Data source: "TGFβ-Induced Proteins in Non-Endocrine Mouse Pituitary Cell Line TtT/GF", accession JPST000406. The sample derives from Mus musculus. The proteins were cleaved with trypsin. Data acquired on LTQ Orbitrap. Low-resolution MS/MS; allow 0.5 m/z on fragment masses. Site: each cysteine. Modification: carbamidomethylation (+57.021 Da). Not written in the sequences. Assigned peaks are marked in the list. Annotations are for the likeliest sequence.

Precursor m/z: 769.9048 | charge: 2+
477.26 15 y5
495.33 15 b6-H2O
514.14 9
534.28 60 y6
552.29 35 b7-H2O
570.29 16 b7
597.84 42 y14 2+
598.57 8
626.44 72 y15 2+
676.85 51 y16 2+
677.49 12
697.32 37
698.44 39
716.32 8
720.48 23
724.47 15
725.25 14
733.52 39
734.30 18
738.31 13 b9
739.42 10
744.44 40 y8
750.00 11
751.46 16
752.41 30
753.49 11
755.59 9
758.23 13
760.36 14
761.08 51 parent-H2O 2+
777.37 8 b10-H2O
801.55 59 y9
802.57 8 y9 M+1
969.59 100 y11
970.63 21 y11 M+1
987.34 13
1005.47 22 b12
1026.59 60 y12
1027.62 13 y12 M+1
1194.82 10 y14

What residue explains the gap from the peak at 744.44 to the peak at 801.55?
The spacing comes out at 57.11. That corresponds to glycine (G), residue mass 57.02.

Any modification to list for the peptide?
Modified: yes (a heavy SILAC label on R18).

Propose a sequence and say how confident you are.
1) GETGPAGPAGPIGPAGAR[+6.0201] - 0.99

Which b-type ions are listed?
b7, b9 and b12.

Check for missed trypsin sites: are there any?
Count: 0.

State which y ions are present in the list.
y5, y6, y8, y9, y11, y12, y14, y15 and y16.